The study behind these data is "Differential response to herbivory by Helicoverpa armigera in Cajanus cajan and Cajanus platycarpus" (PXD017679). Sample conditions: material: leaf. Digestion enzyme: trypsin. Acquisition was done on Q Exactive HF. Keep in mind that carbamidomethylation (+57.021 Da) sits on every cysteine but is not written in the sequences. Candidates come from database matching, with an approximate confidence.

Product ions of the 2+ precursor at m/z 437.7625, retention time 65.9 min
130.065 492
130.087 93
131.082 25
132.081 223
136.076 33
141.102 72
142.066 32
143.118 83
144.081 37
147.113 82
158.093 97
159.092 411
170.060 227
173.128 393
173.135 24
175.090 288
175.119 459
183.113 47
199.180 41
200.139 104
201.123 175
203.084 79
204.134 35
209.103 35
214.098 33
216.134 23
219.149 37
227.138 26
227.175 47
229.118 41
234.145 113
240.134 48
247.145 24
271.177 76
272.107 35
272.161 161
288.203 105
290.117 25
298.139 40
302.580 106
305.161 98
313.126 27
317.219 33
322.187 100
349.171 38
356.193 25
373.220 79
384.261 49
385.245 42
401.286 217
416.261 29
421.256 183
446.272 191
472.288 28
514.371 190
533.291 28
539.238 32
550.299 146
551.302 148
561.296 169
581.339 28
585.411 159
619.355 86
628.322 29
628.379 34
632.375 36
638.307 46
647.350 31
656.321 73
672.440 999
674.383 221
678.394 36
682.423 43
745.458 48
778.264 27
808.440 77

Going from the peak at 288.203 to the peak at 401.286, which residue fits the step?
The match is leucine or isoleucine (L/I): gap 113.083, residue mass 113.084.

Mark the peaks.
158.093: y1-NH3 | 175.090: a2 | 175.119: y1 | 203.084: b2 | 271.177: y2-NH3 | 272.107: b3-H2O | 272.161: internal SAI | 288.203: y2 | 290.117: b3 | 384.261: y3-NH3 | 385.245: internal SAIL | 401.286: y3 | 514.371: y4 | 585.411: y5 | 672.440: y6

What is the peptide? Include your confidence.
- AMSAILLR (very high, 98%)